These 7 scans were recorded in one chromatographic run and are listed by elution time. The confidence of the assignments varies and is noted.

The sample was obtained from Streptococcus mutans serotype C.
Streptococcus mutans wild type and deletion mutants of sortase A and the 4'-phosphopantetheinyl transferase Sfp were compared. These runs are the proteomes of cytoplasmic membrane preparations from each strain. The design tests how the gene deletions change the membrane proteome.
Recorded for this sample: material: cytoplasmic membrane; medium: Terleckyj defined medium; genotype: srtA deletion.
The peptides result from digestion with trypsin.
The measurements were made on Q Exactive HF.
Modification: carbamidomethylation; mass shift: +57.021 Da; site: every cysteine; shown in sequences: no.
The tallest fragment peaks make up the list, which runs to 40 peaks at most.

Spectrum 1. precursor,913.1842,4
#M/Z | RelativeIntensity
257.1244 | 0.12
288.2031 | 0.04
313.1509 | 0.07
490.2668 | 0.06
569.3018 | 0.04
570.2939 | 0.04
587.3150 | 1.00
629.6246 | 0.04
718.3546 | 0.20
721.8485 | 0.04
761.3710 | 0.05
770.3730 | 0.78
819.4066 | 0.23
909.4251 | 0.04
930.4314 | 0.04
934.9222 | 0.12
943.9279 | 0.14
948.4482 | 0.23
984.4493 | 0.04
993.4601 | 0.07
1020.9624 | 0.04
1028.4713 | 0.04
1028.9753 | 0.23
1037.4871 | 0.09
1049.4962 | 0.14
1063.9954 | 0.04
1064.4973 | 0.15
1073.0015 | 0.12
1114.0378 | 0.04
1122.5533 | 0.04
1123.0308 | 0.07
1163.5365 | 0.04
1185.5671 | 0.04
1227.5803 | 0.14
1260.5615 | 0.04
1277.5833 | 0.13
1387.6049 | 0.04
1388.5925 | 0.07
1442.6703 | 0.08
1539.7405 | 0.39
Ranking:
  QQPVQHQQEVFHSENSVAAVQNNTETMPSQQK as its M+1 isotope, probability 85%
Formula: C152H238N48O55S
Calculated mass: 3647.7023 Da
Cleavages seen: 12 of 31
Fragment annotation: 490.2668 -> y4 | 587.3150 -> y5 | 819.4066 -> y7 | 948.4482 -> y8 | 1049.4962 -> y9 | 1163.5365 -> y10 | 1277.5833 -> y11 | 257.1244 -> b2 | 718.3546 -> b6 | 1037.4871 -> b18++ | 1073.0015 -> b19++ | 1122.5533 -> b20++ | 569.3018 -> y5-H2O | 570.2939 -> y5-NH3 | 930.4314 -> y8-H2O | 1260.5615 -> y11-NH3 | 1185.5671 -> b10-NH3 | 943.9279 -> b16-NH3++ | 993.4601 -> b17-NH3++ | 1028.9753 -> b18-NH3++ | 1063.9954 -> b19-H2O++ | 1064.4973 -> b19-NH3++ | 1114.0378 -> b20-NH3++ | 313.1509 -> int PSQ

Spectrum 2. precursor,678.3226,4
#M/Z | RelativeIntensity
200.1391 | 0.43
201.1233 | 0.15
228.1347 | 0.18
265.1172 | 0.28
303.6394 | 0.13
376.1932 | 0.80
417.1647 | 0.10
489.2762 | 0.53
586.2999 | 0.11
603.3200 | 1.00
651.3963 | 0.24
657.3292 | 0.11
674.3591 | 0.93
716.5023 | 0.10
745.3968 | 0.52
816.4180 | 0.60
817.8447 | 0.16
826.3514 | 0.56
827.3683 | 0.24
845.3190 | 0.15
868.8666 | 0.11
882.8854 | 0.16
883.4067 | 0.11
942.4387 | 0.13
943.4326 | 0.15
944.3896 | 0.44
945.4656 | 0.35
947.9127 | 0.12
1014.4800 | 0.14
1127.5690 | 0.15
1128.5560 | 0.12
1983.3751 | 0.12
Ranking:
  YEDYHHVKYTDEAIEAAANLSNR as its M+1 isotope, probability 90%
Formula: C118H173N33O41
Calculated mass: 2708.2467 Da
Cleavages seen: 10 of 22
Fragment annotation: 376.1932 -> y3 | 489.2762 -> y4 | 603.3200 -> y5 | 674.3591 -> y6 | 745.3968 -> y7 | 816.4180 -> y8 | 945.4656 -> y9 | 845.3190 -> b6 | 944.3896 -> b7 | 826.3514 -> b13++ | 882.8854 -> b14++ | 586.2999 -> y5-NH3 | 657.3292 -> y6-NH3 | 817.8447 -> b13-NH3++ | 265.1172 -> a2 | 200.1391 -> int NL-CO | 201.1233 -> int LS | 228.1347 -> int NL

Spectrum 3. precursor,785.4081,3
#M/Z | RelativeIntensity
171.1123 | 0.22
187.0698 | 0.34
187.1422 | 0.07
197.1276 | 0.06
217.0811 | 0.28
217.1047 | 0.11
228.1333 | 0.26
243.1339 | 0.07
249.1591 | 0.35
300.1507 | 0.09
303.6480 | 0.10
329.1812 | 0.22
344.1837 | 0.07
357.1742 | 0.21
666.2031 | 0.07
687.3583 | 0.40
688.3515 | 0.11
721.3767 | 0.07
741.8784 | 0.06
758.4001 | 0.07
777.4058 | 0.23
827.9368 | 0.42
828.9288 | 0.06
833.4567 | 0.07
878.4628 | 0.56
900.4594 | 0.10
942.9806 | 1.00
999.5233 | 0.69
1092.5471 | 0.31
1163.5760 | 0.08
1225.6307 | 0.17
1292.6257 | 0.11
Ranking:
  GLGEIETTATRPVEAAAPGVMQR, probability 99%
Formula: C99H168N30O34S
Calculated mass: 2353.2060 Da
Cleavages seen: 11 of 22
Fragment annotation: 687.3583 -> y6 | 344.1837 -> y6++ | 758.4001 -> y7 | 900.4594 -> y9 | 1225.6307 -> y12 | 777.4058 -> y15++ | 827.9368 -> y16++ | 878.4628 -> y17++ | 942.9806 -> y18++ | 999.5233 -> y19++ | 1092.5471 -> y21++ | 171.1123 -> b2 | 228.1333 -> b3 | 357.1742 -> b4 | 329.1812 -> a4 | 187.0698 -> int GE | 197.1276 -> int PV | 243.1339 -> int EI

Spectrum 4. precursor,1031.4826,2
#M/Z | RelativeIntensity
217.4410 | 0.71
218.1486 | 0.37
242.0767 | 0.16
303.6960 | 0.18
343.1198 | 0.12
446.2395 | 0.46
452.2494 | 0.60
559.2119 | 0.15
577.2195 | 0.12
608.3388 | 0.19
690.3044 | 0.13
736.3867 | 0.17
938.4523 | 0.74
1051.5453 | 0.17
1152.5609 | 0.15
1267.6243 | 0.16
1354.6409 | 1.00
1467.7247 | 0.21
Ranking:
  TSN(deam)GSFISDTISDQGVYAAK, probability 90%
Formula: C88H136N22O35
Calculated mass: 2060.9538 Da
Cleavages seen: 9 of 19
Fragment annotation: 218.1486 -> y2 | 452.2494 -> y4 | 608.3388 -> y6 | 736.3867 -> y7 | 938.4523 -> y9 | 1051.5453 -> y10 | 1267.6243 -> y12 | 1354.6409 -> y13 | 1467.7247 -> y14 | 343.1198 -> b4-H2O | 577.2195 -> b6-H2O | 690.3044 -> b7-H2O

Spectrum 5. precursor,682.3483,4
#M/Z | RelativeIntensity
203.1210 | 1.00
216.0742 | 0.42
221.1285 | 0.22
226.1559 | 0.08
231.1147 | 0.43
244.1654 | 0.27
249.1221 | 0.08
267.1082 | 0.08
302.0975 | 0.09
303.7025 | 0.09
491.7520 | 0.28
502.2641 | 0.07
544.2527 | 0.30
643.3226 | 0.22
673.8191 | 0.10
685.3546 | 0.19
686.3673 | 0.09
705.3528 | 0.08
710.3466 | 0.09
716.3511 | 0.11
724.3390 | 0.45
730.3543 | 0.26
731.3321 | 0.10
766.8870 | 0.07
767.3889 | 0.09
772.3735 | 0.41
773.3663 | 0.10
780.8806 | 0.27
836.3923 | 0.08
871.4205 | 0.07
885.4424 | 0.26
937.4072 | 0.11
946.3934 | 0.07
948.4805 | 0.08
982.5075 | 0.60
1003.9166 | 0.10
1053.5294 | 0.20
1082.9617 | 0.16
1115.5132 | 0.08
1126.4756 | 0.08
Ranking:
  TPN(deam)GELGVLANHENLIAPLEVHEMK, probability 55%
  TPNGELGVLAN(deam)HENLIAPLEVHEMK, probability 10%
  TPNGELGVLANHEN(deam)LIAPLEVHEMK, probability 10%
Fragment annotation for the first candidate: 544.2527 -> y4 | 643.3226 -> y5 | 772.3735 -> y6 | 885.4424 -> y7 | 982.5075 -> y8 | 491.7520 -> y8++ | 1053.5294 -> y9 | 686.3673 -> y18+++ | 724.3390 -> b14++ | 780.8806 -> b15++ | 302.0975 -> int N(deam)GE | 705.3528 -> int PLEVHE

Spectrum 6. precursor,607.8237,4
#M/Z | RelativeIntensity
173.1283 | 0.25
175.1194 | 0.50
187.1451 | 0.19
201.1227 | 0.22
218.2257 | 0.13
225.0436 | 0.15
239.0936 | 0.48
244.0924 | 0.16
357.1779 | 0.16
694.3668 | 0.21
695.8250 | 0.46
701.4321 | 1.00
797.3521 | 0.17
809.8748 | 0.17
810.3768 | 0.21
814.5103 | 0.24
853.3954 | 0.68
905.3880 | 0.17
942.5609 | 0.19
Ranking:
  NEIVSALTGEENDLQLPTLSKR as its M+1 isotope, probability 45%
  NELVSALTGEENDLQLPTLSKR as its M+1 isotope, probability 45%
Fragment annotation for the first candidate: 175.1194 -> y1 | 701.4321 -> y6 | 814.5103 -> y7 | 942.5609 -> y8 | 244.0924 -> b2 | 357.1779 -> b3

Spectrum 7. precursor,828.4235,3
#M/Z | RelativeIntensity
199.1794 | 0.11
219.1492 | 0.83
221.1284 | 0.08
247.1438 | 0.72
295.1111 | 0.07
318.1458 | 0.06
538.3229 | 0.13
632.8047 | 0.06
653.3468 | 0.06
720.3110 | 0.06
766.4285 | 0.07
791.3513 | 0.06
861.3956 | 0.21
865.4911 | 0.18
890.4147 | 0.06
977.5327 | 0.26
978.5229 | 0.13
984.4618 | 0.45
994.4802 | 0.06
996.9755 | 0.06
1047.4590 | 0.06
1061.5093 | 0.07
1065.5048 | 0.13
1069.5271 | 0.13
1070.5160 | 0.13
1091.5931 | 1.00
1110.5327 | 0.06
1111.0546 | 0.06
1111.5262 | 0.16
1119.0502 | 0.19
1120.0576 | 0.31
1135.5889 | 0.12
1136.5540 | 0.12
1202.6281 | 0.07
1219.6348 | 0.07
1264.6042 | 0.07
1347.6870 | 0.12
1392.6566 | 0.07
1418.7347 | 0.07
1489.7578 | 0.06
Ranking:
  VFVGSEHTHAAQQPEVLDITGLI with a sodium ion in place of a proton (+21.982 Da) (unlocalised), probability 90%
Fragment annotation: 653.3468 -> y6 | 766.4285 -> y7 | 865.4911 -> y8 | 1091.5931 -> y10 | 1219.6348 -> y11 | 1347.6870 -> y12 | 1418.7347 -> y13 | 1489.7578 -> y14 | 1069.5271 -> y20++ | 1119.0502 -> y21++ | 247.1438 -> b2 | 994.4802 -> b9 | 1065.5048 -> b10 | 1136.5540 -> b11 | 1264.6042 -> b12 | 632.8047 -> b12++ | 1392.6566 -> b13 | 984.4618 -> b18++ | 1120.0576 -> b21++ | 1202.6281 -> y11-NH3 | 1110.5327 -> y21-NH3++ | 1111.5262 -> b21-NH3++ | 219.1492 -> a2